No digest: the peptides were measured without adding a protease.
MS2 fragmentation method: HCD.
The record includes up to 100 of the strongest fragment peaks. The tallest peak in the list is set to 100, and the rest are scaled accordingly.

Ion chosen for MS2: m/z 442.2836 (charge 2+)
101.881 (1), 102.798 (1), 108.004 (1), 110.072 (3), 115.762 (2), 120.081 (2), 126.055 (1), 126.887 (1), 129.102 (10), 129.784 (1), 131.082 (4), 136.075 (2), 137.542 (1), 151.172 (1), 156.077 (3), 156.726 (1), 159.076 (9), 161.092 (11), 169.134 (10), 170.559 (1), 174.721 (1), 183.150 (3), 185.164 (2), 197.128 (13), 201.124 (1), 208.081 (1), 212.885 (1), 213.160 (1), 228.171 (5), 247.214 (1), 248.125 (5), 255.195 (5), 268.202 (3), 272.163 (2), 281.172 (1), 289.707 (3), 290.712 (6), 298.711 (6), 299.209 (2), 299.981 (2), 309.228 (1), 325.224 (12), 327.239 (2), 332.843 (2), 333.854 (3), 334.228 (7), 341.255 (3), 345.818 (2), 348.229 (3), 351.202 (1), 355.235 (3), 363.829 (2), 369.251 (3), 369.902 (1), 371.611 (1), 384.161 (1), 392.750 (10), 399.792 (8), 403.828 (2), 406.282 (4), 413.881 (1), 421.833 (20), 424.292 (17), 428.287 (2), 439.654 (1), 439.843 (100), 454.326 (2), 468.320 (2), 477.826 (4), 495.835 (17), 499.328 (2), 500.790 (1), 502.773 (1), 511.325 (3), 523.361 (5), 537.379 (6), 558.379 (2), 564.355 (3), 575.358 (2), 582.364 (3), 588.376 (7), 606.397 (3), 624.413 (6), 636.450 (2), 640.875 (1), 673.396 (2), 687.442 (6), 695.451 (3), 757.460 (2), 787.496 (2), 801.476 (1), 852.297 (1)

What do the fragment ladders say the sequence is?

Precursor m/z 442.2836 at 2+ works out to 882.553 Da neutral mass.

Starting from water plus a proton (19.018), the y series reads from the C-terminus:
y2 161.092: +142.074 = a mass that would fit A + A
y3 248.125: +87.033 = S
y(n) 687.442: +439.317 = a stretch that the mass alone does not identify
Going from the last y ion to the whole peptide (MH+): 196.12 = tentatively P + V, order unknown

The b ladder begins at 1.007 (a proton) and is read from the N-terminus:
b2 197.128: +196.121 = tentatively P + V, order unknown
b3 325.224: +128.096 = K
b4 424.292: +99.068 = V
b5 523.361: +99.069 = V
b6 636.450: +113.089 = L/I
(MH+ - H2O) less the final b ion: 229.10 = tentatively Q + T, order unknown

These steps get as far as {196.121}KVVLS{142.074}, leaving the gaps open. Any L could be I.

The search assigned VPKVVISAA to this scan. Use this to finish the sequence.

- VP: calculated 196.121, observed 196.121
- AA: calculated 142.074, observed 142.074
Total: 882.554 Da calculated, 882.553 Da from the precursor.

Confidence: 0.99
Explained peaks:
424.292	b4
197.128	b2
325.224	b3
161.092	y2
169.134	a2
392.750	y8++
537.379	internal PKVVI
687.442	y7
624.413	internal PKVVIS
523.361	b5
248.125	y3
406.282	b4-H2O
636.450	b6
327.239	internal KVV
272.163	internal ISA